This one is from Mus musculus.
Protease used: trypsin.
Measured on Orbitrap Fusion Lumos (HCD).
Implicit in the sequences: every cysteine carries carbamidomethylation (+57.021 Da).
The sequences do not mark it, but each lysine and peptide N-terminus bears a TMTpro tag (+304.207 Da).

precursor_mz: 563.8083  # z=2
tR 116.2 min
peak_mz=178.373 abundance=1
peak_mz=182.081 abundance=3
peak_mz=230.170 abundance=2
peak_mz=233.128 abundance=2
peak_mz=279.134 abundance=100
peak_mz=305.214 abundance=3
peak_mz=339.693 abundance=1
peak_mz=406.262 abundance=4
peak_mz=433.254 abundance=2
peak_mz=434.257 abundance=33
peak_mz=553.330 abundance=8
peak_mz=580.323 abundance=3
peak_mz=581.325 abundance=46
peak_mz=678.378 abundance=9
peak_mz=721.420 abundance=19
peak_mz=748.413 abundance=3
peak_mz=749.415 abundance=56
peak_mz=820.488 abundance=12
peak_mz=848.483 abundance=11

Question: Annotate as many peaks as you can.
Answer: y1 = 182.081, y2 = 279.134, b1 = 434.257, b2 = 581.325, b3 = 678.378, b4 = 749.415, b5 = 848.483, a1 = 406.262, a2 = 553.330, a4 = 721.420, a5 = 820.488, intact tag = 305.214

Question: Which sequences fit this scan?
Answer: EFPAVPY (confidence 99%)

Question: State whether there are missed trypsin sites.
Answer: No, none.